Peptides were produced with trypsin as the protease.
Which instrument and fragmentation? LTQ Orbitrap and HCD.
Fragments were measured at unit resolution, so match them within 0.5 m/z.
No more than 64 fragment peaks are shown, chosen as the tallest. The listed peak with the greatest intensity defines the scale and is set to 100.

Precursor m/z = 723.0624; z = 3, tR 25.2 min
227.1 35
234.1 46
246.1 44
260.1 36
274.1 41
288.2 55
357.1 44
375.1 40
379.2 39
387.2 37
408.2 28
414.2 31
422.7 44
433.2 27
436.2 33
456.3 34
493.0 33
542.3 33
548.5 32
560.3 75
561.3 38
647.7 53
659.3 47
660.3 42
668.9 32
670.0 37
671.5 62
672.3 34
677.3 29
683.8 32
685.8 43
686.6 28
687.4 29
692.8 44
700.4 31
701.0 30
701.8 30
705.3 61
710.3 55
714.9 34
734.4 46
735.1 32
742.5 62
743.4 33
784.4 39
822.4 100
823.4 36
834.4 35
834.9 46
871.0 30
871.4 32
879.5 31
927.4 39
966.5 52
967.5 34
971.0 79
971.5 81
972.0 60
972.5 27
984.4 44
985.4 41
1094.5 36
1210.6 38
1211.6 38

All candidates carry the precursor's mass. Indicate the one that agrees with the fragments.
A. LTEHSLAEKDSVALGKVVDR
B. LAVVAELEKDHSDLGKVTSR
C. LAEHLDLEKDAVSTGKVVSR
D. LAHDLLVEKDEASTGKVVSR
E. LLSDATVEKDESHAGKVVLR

Answer: E

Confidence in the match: 99%
Assignments: 227.1 b2 | 288.2 y2 | 387.2 y3 | 548.5 y10^2 | 670.0 y12^2 | 671.5 y6 | 700.4 b7 | 734.4 y13^2 | 742.5 y7 | 743.4 y7+i | 784.4 y14^2 | 834.9 y15^2 | 879.5 y8 | 927.4 y17^2 | 966.5 y9 | 967.5 y9+i | 971.5 y18^2 | 1210.6 y11